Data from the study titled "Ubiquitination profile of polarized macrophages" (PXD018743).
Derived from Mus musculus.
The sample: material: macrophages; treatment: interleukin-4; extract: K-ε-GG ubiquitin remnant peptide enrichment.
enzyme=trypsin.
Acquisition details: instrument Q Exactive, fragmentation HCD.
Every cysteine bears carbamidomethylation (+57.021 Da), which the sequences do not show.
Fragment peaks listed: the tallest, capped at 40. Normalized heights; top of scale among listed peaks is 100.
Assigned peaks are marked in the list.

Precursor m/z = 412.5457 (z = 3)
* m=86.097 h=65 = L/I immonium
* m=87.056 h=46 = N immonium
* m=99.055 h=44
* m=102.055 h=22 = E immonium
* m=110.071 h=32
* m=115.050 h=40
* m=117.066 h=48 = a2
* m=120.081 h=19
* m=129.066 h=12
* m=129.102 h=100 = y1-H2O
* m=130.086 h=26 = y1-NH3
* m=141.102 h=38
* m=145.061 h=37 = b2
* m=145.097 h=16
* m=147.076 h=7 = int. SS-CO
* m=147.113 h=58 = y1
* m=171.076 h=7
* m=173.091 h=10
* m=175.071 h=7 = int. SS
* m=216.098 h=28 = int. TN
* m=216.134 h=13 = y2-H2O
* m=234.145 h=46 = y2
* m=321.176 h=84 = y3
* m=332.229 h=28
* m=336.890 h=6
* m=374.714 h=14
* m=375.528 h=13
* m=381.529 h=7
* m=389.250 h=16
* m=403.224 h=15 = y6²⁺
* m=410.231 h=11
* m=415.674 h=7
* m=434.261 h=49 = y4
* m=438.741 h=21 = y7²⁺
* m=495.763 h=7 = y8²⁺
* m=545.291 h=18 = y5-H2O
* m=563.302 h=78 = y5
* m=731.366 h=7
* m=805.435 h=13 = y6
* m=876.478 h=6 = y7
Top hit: GSTNAK[+114.0429]ELSSK
Estimated probability: 99%
Modified residues: a diglycine remnant of ubiquitin on K6; Chemical formula: C49H86N16O21; Bond coverage: 9 of 10; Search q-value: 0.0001; Protein's organism: Mus musculus; Measured neutral mass: 1234.615 Da